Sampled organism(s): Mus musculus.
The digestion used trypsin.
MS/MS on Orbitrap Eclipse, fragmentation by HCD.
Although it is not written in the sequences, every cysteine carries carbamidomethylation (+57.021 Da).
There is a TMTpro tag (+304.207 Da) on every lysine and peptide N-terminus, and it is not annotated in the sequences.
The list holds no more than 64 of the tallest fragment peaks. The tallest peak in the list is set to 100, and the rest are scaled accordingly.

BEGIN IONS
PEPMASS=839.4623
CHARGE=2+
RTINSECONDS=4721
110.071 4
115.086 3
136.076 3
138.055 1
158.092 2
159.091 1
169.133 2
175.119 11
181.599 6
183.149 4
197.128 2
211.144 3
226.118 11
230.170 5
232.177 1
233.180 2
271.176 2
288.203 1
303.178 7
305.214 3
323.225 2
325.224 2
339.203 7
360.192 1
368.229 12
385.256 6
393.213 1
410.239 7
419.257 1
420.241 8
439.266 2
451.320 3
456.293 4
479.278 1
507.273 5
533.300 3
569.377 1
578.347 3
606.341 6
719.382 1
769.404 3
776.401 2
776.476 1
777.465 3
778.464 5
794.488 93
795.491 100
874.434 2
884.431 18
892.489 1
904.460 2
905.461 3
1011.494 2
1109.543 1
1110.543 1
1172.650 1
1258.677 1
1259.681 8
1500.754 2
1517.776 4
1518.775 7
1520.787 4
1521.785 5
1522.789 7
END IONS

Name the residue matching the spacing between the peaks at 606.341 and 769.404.
The residue mass of tyrosine (Y) is 163.063, which matches the gap of 163.063.

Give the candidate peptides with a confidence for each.
DSVYDPQLAPLR, confident, 99%

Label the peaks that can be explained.
136.076	imm Y
158.092	y1-NH3+
175.119	y1+
183.149	internal-PL-CO
211.144	internal-PL
226.118	internal-PQ
271.176	y2-NH3+
288.203	y2+
305.214	cleaved tag
339.203	internal-PQL
368.229	y3-NH3+
385.256	y3+
410.239	internal-PQLA
420.241	b1+
439.266	y4-NH3+
456.293	y4+
479.278	a2+
507.273	b2+
569.377	y5+
578.347	a3+
606.341	b3+
769.404	b4+
777.465	y7-NH3+
794.488	y7+
884.431	b5+
892.489	y8-NH3+
1109.543	b7+
1110.543	b7+ 13C
1258.677	y11+
Further peaks fit a co-eluting peptide: NNWGQPVYQLHSAIGQDQR (3+, m/z 839.10): y2+ 303.178, b2+ 533.300, b3+ 719.382, b4+ 776.401, y8+ 874.434, b5+ 904.460, y9+ 1011.494